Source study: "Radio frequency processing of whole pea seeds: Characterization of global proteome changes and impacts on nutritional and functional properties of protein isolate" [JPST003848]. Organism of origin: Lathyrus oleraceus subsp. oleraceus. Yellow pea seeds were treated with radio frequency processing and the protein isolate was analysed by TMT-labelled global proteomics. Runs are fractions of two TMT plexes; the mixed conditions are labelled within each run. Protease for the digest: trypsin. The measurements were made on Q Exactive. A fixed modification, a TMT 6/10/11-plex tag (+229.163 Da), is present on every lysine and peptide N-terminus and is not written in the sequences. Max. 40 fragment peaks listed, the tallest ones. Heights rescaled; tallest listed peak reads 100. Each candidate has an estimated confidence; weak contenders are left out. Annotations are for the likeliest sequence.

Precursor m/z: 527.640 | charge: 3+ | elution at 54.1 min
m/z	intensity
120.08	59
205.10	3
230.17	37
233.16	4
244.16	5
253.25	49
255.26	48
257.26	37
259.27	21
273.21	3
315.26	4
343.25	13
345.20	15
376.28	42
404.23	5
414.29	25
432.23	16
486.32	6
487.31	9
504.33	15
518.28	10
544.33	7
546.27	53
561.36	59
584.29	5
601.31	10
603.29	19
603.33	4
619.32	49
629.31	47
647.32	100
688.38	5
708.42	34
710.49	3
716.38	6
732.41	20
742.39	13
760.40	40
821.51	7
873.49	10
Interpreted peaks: 120.08: immonium F; 205.10: FG internal; 230.17: tag ion; 244.16: y2-NH3^2+; 345.20: b1; 376.28: y1; 404.23: a2; 432.23: b2; 486.32: y2-H2O; 487.31: y2-NH3; 504.33: y2; 518.28: a3; 544.33: y3-NH3; 546.27: b3; 561.36: y3; 619.32: a4; 629.31: b4-H2O; 647.32: b4; 708.42: y4; 732.41: a5; 742.39: b5-H2O; 760.40: b5; 821.51: y5; 873.49: b6
Proposed sequence: DSNTLLFGQK
Certainty: confident
Modified residues: only the fixed ones; Molecular formula: C65[13C]8H119N15[15N]2O21; Monoisotopic mass: 1579.8976 Da; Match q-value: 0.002; Precursor neutral mass: 1579.898 Da; Order taken from the database: none